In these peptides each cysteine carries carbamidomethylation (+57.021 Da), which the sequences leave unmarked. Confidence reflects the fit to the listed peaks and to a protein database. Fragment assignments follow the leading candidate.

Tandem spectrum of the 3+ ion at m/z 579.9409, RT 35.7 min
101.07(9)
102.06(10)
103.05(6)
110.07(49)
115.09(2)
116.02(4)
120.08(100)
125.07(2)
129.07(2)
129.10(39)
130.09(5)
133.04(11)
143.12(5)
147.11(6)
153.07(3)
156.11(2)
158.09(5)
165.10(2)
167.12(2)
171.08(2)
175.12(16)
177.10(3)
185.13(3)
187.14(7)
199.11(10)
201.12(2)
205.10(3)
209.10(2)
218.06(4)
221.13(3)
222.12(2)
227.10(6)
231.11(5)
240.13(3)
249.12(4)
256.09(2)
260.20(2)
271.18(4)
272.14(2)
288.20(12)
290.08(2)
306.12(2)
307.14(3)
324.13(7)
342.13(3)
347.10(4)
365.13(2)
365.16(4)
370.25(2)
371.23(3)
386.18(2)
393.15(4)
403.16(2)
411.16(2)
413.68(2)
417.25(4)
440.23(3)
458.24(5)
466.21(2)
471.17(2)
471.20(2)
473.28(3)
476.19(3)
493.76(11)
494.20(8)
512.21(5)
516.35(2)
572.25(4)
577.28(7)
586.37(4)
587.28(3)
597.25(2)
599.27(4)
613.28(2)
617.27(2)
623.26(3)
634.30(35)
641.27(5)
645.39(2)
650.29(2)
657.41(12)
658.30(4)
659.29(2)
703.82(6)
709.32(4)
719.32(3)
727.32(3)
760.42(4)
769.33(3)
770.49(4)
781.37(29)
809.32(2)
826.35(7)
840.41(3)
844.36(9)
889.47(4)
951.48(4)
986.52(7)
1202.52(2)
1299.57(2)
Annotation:
Imm-F 120.08
Imm-H 110.07
y5 634.30
y6 781.37
y1 175.12
y2 288.20
Imm-C(cam) 133.04
a1 102.06
Imm-Q 101.07
b8 844.36
b5-H2O 494.20
y4 577.28
b8-H2O 826.35
b6-H2O 641.27
b5 512.21
TF-H2O internal 231.11
y1-NH3 158.09
y3 417.25
b4-H2O 393.15
y8 951.48
GC internal 218.06
GCE internal 347.10
TF internal 249.12
y2-NH3 271.18
TF-CO internal 221.13
b7-H2O 769.33
FG-CO internal 177.10
FG internal 205.10
FGC internal 365.13
b4 411.16
CE internal 290.08
y5-NH3 617.27
HTF internal 386.18
b8-H2O²⁺ 413.68
b3-H2O 256.09
b6 659.29
CEL internal 403.16
Candidate: EGSHTFQGLFGCELR (confidence 98%)
Modified residues: only the fixed ones | Elemental formula: C75H112N22O24S | Monoisotopic mass: 1736.7941 Da | Intensity explained: 59% | Bond coverage: 11 of 14 | Protein: Zinc-alpha-2-glycoprotein (AZGP1, A0A3Q2I8Y6) | Taxon: Equus caballus | Stretches of unproven order: E1-H4

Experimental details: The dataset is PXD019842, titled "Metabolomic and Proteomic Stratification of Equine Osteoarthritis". Sample source (organism): Equus caballus. Experimental condition: material: synovial fluid; extract: native (no depletion). The proteins were cleaved with trypsin. Recorded on Q Exactive.